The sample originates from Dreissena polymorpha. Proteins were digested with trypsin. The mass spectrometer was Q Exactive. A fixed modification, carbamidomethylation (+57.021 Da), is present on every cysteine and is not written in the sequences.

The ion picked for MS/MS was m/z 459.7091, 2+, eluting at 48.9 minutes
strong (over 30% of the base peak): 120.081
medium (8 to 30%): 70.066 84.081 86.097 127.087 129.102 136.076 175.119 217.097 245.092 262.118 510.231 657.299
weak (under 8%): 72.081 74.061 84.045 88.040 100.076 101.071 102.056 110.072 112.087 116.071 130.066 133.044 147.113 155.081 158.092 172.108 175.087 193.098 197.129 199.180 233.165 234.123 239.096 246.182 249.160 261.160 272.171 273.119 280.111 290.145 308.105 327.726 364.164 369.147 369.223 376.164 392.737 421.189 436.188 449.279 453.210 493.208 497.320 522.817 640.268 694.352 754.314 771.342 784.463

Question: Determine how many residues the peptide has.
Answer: 7 amino acid residues.

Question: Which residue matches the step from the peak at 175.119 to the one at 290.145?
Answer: That is a gap of 115.026, so it matches aspartate (D) (residue mass 115.027).

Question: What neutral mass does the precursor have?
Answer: The neutral mass is 917.404 Da, from (m/z − 1.00728) × 2.

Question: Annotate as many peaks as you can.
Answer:
88.040: immonium D
112.087: immonium R-NH3
120.081: immonium F
136.076: immonium Y
158.092: y1-NH3
175.119: y1
234.123: a2
245.092: b2-NH3
262.118: b2
273.119: y2-NH3
290.145: y2
453.210: y3
493.208: y4-NH3
510.231: y4
640.268: y5-NH3
657.299: y5
754.314: y6-NH3
771.342: y6

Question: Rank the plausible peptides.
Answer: FNFGYDR (very strong, 99%)

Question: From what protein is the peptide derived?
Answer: Galectin (DPMN_130741, A0A9D4H550), residues 61 to 67.

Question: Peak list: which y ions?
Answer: y1, y2, y3, y4, y5 and y6.

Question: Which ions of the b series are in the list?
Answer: b2.

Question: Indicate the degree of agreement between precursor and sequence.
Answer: Theoretical m/z 459.7089; mass error +0.5 ppm.